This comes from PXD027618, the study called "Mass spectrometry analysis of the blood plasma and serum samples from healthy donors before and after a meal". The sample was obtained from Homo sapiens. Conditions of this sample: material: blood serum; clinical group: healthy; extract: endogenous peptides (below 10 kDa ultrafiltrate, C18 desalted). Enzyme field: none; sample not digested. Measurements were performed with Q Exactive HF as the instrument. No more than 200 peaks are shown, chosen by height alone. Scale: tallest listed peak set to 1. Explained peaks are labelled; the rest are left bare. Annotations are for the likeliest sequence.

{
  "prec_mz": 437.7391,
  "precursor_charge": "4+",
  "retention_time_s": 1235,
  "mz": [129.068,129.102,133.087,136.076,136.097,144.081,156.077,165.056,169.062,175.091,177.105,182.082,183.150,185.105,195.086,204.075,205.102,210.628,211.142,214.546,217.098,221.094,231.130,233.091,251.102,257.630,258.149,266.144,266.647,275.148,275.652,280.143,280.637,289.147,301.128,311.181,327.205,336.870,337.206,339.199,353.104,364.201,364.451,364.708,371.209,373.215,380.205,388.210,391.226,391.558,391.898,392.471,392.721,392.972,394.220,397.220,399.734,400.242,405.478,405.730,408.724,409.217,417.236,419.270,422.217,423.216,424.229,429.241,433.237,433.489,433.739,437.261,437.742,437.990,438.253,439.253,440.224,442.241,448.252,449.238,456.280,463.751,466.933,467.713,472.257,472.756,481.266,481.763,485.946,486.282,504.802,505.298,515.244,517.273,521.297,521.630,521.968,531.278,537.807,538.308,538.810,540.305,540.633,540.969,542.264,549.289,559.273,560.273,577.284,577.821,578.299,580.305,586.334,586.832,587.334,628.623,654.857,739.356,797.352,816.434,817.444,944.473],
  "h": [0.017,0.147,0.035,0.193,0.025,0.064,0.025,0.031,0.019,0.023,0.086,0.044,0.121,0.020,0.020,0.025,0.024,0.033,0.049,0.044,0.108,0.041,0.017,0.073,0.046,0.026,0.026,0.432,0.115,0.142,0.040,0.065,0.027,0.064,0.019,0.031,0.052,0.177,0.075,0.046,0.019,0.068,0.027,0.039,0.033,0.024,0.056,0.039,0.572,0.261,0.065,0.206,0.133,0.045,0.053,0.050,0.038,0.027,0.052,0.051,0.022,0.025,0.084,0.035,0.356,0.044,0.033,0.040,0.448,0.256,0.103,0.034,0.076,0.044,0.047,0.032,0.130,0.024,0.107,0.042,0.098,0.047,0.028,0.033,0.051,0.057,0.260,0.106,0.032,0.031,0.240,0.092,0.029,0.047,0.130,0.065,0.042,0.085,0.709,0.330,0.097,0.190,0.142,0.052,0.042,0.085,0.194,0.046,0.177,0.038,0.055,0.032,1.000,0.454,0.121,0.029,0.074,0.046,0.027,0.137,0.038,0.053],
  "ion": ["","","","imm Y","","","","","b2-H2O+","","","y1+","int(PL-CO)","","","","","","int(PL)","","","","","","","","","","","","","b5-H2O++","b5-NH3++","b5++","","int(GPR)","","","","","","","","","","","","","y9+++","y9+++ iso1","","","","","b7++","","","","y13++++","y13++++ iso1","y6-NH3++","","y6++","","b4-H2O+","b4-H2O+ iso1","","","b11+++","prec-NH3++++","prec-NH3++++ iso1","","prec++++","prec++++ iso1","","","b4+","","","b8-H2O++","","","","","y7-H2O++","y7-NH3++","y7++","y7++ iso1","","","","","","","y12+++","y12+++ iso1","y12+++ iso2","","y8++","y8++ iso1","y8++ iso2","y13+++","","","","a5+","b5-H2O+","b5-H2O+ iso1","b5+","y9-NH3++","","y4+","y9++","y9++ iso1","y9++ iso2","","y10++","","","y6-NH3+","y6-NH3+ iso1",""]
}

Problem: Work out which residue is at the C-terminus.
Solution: Y, that is, tyrosine.

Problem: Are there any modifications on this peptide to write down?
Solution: No reportable modification.

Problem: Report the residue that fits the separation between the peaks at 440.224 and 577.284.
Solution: For a gap of 137.060, the match is histidine (H), with residue mass 137.059.

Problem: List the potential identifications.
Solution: EGPRHPLQPRERLY
Confidence: very strong
Runners-up: n/a